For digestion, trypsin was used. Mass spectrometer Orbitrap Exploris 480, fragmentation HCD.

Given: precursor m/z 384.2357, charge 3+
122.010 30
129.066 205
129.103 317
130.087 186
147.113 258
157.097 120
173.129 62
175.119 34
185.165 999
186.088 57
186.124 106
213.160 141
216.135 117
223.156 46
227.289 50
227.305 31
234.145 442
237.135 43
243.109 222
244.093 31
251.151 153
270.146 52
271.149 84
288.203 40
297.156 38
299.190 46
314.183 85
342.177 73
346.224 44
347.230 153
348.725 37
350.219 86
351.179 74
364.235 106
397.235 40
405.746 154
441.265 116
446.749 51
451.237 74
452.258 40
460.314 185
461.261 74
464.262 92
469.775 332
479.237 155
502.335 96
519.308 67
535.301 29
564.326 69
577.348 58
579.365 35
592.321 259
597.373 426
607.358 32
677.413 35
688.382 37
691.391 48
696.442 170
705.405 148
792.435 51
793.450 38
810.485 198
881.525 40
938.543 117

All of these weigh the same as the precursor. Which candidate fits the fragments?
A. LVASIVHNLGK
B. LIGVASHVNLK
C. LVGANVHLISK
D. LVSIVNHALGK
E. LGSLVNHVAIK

Option: C; peptide: LVGANVHLISK. Matched b and y ions: 6 for A, 2 for B, 17 for C, 5 for D and 2 for E.

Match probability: 0.99
Identified fragments:
mz,ion
147.11,y(1)
234.15,y(2)
347.23,y(3)
460.31,y(4)
597.37,y(5)
299.19,y(5)^2
696.44,y(6)
348.73,y(6)^2
810.49,y(7)
405.75,y(7)^2
881.53,y(8)
441.27,y(8)^2
938.54,y(9)
469.78,y(9)^2
519.31,y(10)^2
213.16,b(2)
691.39,b(7)
129.10,y(1)-H2O
130.09,y(1)-NH3
216.14,y(2)-H2O
579.37,y(5)-H2O
397.24,y(7)-NH3^2
461.26,y(9)-NH3^2
185.17,a(2)
129.07,int GA
157.10,int VG
186.09,int AN
223.16,int HL-CO
237.14,int VH
243.11,int GAN
251.15,int HL
342.18,int VGAN
350.22,int VHL
351.18,int NVH
364.24,int HLI
464.26,int NVHL